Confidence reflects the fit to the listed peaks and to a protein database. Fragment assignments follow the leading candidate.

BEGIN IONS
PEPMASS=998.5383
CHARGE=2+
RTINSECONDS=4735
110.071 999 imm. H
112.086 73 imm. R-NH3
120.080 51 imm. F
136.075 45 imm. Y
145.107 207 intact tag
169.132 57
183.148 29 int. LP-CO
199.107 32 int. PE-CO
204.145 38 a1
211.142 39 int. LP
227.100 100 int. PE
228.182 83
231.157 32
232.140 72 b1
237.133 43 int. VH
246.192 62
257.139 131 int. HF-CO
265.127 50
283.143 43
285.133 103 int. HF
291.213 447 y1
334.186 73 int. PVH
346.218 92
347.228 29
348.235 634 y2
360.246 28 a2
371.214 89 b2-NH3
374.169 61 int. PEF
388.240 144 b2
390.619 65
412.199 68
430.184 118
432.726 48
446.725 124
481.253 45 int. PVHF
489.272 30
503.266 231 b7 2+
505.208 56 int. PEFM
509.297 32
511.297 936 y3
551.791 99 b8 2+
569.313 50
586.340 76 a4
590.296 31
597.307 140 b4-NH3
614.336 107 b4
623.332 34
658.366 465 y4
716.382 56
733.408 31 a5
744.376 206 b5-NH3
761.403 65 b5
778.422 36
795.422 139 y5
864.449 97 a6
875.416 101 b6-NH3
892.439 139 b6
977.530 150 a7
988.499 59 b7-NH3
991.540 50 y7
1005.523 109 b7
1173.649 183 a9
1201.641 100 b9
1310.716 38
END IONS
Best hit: (itraq4)-SRPEFMLPVHFYGK(itraq4) (very high, 99%)
Modified residues: an iTRAQ 4-plex tag on the N-terminus and an iTRAQ 4-plex tag on K14 | Molecular formula: C89[13C]6H142N22[15N]2O21S | Matched intensity: 86% | From protein: Glycogen phosphorylase, liver form (PYGL, P06737) | Location: 193-206 | Organism: Homo sapiens | Stretches of unproven order: P3-E4

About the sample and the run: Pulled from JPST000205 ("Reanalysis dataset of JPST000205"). Source species: Homo sapiens. Sample conditions: strain: HCT116; material: cells; health: colorectal cancer; itraq mix: metastatic clone (116, 117) vs non-metastatic parent clone (114, 115). Proteins were digested with trypsin. Recorded on LTQ Orbitrap Velos.